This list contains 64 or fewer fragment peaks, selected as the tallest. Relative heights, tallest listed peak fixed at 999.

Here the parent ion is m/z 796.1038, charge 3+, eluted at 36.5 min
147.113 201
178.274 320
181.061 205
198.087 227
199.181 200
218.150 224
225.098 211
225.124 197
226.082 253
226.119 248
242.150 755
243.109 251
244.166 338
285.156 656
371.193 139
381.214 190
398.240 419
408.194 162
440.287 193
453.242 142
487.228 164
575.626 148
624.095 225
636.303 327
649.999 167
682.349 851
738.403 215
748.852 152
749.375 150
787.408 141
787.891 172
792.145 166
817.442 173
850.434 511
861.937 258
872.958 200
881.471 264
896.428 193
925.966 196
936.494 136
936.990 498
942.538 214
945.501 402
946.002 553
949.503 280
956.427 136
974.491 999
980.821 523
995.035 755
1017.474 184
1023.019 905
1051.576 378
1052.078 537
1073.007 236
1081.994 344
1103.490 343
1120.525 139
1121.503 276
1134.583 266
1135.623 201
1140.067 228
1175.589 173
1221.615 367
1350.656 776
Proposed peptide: [Carbamyl]-LQIVQQEQQLHASNRPALAAK, very low
Measured neutral mass: 2385.290 Da
Ion assignments: 147.113 (y1), 218.150 (y2), 285.156 (b2), 381.214 (b3-NH3), 398.240 (b3), 817.442 (y15 2+), 872.958 (y16-NH3 2+), 881.471 (y16 2+), 936.494 (y17-H2O 2+), 936.990 (y17-NH3 2+), 945.501 (y17 2+), 946.002 (y17 2+ M+1), 995.035 (y18 2+), 1051.576 (y19 2+), 1052.078 (y19 2+ M+1), 1135.623 (y11)

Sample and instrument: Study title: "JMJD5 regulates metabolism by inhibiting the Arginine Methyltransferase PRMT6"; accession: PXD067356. The study's record names Homo sapiens and Mus musculus. Conditions of this sample: genotype: JMJD5 wild type. The peptides come from proteins digested with trypsin. Peptides were fragmented with HCD and the spectra were recorded on Orbitrap Fusion Lumos.